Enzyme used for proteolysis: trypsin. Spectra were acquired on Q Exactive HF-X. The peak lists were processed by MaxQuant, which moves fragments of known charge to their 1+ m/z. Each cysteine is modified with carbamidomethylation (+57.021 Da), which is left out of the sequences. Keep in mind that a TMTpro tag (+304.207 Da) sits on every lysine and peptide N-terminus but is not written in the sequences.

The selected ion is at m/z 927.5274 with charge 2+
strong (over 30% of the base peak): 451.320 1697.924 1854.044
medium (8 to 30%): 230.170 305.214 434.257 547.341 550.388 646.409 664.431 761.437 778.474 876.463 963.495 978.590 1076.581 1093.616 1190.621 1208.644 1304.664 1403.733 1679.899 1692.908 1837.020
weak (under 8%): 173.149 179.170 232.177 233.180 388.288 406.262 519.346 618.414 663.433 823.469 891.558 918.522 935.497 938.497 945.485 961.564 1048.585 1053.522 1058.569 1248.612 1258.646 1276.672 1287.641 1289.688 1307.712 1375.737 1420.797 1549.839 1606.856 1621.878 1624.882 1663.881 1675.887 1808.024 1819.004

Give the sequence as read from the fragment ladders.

Neutral mass 1853.040 Da (precursor m/z 927.5274, 2+).

y series, read from the C-terminus, beginning at water plus a proton (19.018):
y1 451.320: +432.302 = K(+304.21)
y2 550.388: +99.068 = V
y3 664.431: +114.043 = N
y4 778.474: +114.043 = N
y5 891.558: +113.084 = L/I
y6 978.590: +87.032 = S
y7 1093.616: +115.026 = D
y8 1208.644: +115.028 = D
y9 1307.712: +99.068 = V
y10 1420.797: +113.085 = L/I
End of the y ladder to MH+: 433.25 = E with the terminal +304.21

b series, N-terminal end first, starting from the mass of a proton (1.007):
b1 434.257: +433.250 = E with the terminal +304.21
b2 547.341: +113.084 = L/I
b3 646.409: +99.068 = V
b4 761.437: +115.028 = D
b5 876.463: +115.026 = D
b6 963.495: +87.032 = S
b7 1076.581: +113.086 = L/I
b8 1190.621: +114.040 = N
b9 1304.664: +114.043 = N
b10 1403.733: +99.069 = V
Remaining mass between the last b ion and MH+ - H2O: 432.30 = K(+304.21)

The peptide ELVDDSINNVK is the match, with a theoretical mass of 1853.039 Da. The steps do not tell L from I, so the letters chosen there are not shown by the ladders.

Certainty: 0.99
Annotated peaks:
prec: 1854.044
y1: 451.320
b5: 876.463
b1: 434.257
b4: 761.437
y4: 778.474
b2: 547.341
y6: 978.590
b3: 646.409
b9: 1304.664
b6: 963.495
b10: 1403.733
b8: 1190.621
y2: 550.388
y7: 1093.616
y8: 1208.644
b7: 1076.581
y3: 664.431
intact tag: 305.214
y9: 1307.712
prec-H2O 2+: 918.522
b7-H2O: 1058.569
a1: 406.262
y5: 891.558
b6-H2O: 945.485
a7: 1048.585
y10: 1420.797
a3: 618.414
a2: 519.346
a10: 1375.737
y6-NH3: 961.564
a9: 1276.672
b9-NH3: 1287.641
a6: 935.497